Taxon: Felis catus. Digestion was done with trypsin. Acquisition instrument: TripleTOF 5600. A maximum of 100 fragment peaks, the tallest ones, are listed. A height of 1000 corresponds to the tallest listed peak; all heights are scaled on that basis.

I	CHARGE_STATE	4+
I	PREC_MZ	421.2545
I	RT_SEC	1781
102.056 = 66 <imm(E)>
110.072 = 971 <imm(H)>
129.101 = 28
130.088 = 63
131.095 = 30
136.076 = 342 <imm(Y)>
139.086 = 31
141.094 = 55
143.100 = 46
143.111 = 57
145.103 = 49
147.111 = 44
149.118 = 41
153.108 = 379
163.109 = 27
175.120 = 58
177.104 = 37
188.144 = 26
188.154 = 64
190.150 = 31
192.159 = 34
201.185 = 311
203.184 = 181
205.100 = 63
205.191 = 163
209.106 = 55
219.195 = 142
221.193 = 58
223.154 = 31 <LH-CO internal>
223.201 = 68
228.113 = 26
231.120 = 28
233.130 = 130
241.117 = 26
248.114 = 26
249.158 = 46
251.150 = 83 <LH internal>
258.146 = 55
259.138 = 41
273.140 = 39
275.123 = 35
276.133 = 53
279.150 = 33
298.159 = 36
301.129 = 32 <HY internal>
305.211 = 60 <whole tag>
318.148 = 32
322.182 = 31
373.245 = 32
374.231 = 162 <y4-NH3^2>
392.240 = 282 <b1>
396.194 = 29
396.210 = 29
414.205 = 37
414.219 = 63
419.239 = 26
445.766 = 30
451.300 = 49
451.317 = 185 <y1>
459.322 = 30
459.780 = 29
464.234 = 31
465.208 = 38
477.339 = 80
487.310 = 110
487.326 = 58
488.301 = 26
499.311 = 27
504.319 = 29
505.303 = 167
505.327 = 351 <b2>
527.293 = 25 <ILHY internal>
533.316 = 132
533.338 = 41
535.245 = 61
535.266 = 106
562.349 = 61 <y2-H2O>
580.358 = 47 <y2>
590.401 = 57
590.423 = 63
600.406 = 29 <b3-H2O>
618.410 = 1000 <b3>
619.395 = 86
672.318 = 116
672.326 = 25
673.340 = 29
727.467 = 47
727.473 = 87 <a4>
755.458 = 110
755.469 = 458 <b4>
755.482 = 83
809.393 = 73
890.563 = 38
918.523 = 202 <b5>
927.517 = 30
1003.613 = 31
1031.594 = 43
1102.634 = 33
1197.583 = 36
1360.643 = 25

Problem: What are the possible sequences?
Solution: (itraq8)-SILHYIAEK(itraq8), high